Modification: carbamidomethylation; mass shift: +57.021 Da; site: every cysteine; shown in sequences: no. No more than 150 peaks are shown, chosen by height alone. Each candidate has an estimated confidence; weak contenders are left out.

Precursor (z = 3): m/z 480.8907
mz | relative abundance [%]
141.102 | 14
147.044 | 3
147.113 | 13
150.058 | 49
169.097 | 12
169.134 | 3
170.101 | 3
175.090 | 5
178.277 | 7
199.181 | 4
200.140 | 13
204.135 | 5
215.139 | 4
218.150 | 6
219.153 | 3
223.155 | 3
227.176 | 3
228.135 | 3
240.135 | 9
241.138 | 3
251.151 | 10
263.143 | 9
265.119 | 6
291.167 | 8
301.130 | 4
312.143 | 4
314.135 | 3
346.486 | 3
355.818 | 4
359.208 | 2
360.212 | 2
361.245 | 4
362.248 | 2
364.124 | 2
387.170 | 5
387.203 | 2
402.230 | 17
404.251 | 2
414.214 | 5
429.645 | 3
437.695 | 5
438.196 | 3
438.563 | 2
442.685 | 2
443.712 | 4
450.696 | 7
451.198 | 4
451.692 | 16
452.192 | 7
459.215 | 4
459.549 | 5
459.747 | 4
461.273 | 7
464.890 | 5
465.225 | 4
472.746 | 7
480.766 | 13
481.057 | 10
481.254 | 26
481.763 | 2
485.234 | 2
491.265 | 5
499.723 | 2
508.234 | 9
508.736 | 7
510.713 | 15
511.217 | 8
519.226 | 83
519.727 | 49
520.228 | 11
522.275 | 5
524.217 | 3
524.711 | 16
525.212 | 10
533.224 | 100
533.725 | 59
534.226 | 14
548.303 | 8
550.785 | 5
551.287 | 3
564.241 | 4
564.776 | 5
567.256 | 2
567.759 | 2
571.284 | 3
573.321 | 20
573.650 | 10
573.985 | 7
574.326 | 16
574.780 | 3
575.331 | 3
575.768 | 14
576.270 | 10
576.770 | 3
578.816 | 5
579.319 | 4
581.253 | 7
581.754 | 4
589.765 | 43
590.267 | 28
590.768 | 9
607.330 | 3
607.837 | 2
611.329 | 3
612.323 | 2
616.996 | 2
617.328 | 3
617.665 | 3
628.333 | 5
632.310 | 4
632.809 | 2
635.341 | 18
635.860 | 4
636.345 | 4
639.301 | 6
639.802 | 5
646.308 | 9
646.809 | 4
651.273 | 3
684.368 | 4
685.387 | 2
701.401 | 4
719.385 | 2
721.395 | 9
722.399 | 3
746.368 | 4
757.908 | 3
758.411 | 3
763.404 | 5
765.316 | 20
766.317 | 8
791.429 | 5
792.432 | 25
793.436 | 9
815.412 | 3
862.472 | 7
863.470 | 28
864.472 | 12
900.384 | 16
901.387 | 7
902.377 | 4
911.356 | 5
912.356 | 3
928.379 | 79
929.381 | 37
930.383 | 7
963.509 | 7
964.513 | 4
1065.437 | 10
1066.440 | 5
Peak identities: 533.224 = b8^2+ | 928.379 = b7 | 533.725 = b8^2+ 13C | 150.058 = y1 | 589.765 = b9^2+ | 929.381 = b7 13C | 590.267 = b9^2+ 13C | 765.316 = b6 | 900.384 = a7 | 524.711 = b8-17^2+ | 534.226 = b8^2+ 13C2 | 525.212 = b8-17^2+ 13C | 1065.437 = b8 | 263.143 = y2 | 646.308 = b10^2+ | 590.768 = b9^2+ 13C2 | 766.317 = b6 13C | 930.383 = b7 13C2 | 581.253 = b9-17^2+ | 901.387 = a7 13C | 639.301 = y10^2+ | 265.119 = a2 | 414.214 = int YHL | 1066.440 = b8 13C | 911.356 = b7-17 | 639.802 = y10^2+ 13C | 646.809 = b10^2+ 13C | 564.241 = b4 | 581.754 = b9-17^2+ 13C | 651.273 = b5 | 524.217 = b8-18^2+ | 912.356 = b7-17 13C | 574.780 = y9^2+
Best candidate: YERDSNYHLLM, high, 99%
Mods: none | Formula: C63H93N17O20S | Intensity explained: 41% | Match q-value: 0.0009 | Cleavage: one end was not made by the enzyme | Order not shown by the fragments: R3-D4

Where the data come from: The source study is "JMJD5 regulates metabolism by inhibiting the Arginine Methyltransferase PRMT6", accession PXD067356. The study covers Homo sapiens and Mus musculus. The sample: genotype: JMJD5 catalytically dead mutant. Proteolysis was carried out with trypsin. Instrument = Orbitrap Fusion Lumos; fragmentation = HCD.